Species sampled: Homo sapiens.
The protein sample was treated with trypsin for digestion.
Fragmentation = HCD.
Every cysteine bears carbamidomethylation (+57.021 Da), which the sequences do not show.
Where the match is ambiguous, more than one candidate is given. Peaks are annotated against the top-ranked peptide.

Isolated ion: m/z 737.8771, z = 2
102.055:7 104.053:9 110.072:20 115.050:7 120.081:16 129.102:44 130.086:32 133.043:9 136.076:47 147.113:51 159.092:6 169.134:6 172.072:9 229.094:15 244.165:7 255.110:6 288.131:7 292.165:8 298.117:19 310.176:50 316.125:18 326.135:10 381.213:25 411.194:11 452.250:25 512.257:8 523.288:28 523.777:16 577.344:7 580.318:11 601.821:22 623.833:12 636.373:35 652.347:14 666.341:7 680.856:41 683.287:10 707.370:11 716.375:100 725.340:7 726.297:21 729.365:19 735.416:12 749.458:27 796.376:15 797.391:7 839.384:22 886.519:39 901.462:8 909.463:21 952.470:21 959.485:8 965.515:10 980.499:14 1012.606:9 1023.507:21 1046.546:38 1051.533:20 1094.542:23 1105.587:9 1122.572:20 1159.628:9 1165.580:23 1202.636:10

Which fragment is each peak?
y1 147.113, y2 310.176, imm Y 136.076, y1-H2O 129.102, y13++ 680.856, y8 886.519, y9 1046.546, y6 636.373, y1-NH3 130.086, y5 523.288, y7 749.458, y4 452.250, y3 381.213, b11 1094.542, b12 1165.580, b8 839.384, b7 726.297, b10 1023.507, b9 952.470, imm H 110.072, b4-H2O 298.117, parent-NH3++ 729.365, b4 316.125, y9++ 523.777, b3 229.094, y12++ 652.347, y11++ 623.833, y10++ 580.318, y10 1159.628, imm C(cam) 133.043, b2 172.072, b10++ 512.257, y2-H2O 292.165, a4 288.131, b1 115.050

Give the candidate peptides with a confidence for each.
- [+43.0058]-AGGSLCHILAAAYK: firm